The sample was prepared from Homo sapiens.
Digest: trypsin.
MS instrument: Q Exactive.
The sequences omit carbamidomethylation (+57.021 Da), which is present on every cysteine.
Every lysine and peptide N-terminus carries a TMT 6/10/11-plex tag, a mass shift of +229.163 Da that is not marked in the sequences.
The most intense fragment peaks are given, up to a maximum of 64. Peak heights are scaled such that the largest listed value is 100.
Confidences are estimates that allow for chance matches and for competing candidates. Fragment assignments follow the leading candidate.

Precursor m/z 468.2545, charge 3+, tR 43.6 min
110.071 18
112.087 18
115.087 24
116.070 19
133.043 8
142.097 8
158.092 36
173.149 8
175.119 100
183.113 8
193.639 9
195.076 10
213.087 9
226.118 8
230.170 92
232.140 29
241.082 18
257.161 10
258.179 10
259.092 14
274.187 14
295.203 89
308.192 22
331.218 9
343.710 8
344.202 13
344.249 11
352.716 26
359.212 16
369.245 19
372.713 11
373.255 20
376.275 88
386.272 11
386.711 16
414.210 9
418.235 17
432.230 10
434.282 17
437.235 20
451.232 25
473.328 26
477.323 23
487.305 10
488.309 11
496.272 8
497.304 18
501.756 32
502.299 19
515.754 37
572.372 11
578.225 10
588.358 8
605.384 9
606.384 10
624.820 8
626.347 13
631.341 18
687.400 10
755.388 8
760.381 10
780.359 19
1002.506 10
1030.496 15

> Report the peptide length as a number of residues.
A total of 9 residues.

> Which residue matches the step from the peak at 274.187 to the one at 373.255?
The spacing of 99.068 matches valine (V), whose residue mass is 99.068.

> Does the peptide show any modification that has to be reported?
Nope.

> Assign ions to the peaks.
175.119 y1, 274.187 y2, 373.255 y3, 502.299 y4, 631.341 y5, 760.381 y6, 386.272 b1, 193.639 b1++, 386.711 b4++, 451.232 b5++, 1030.496 b6, 515.754 b6++, 158.092 y1-NH3, 257.161 y2-NH3, 497.304 b2-NH3, 626.347 b3-NH3, 755.388 b4-NH3, 1002.506 a6, 112.087 Imm-R-NH3, 230.170 tag ion

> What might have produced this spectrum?
#1 RQEEEEVVR (0.99)

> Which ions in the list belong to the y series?
y1, y2, y3, y4, y5 and y6.